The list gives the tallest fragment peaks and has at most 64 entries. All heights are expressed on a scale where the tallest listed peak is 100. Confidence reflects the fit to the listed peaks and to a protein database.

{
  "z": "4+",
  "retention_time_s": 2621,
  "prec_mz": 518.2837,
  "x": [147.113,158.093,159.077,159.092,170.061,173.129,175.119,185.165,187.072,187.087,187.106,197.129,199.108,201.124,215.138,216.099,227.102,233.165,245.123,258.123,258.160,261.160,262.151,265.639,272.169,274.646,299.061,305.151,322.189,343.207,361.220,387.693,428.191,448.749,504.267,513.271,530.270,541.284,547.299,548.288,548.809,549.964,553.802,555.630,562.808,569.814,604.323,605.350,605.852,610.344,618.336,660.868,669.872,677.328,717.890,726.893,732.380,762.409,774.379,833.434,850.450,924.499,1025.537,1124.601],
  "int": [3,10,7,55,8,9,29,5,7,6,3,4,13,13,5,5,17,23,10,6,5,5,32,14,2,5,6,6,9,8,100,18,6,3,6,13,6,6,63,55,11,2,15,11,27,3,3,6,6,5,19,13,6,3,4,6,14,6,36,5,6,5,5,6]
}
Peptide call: GEEKRPNLTVLTNAWVSR (prob. 0.99)
Elemental formula: C90H148N28O28
Theoretical neutral mass: 2069.1018 Da
Error: +1.9 ppm
Share of listed intensity explained: 66%
Bonds covered: 11 of 17
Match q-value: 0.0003
Protein's organism: Verticillium dahliae
Measured neutral mass: 2069.106 Da
Ion assignments: 361.220: y3+, 547.299: y4+, 159.092: imm W, 262.151: y2+, 175.119: y1+, 562.808: b10++, 618.336: y5+, 553.802: b10-H2O++, 732.380: y6+, 265.639: y4-NH3++, 660.868: b12-H2O++, 201.124: internal TV, 513.271: b9++, 245.123: y2-NH3+, 158.093: y1-NH3+, 173.129: internal TV-CO, 343.207: y3-H2O+, 159.077: a2+, 187.072: b2+, 726.893: b13++, 1124.601: b10+, 762.409: b14++, 504.267: b9-H2O++, 258.123: internal AW, 669.872: b12++, 530.270: y4-NH3+, 833.434: y7+, 924.499: b8+, 1025.537: b9+, 610.344: b11-H2O++, 216.099: internal TN, 215.138: internal LT, 717.890: b13-H2O++, 197.129: internal LT-H2O, 187.106: internal VS

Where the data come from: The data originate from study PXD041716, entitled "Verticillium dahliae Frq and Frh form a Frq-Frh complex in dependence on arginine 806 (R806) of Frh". Species sampled: Verticillium dahliae JR2. The sample: strain: JR2; material: mycelium; medium: simulated xylem medium (liquid); time: 2 days. Digest: trypsin. Recorded with HCD fragmentation (instrument: Q Exactive HF).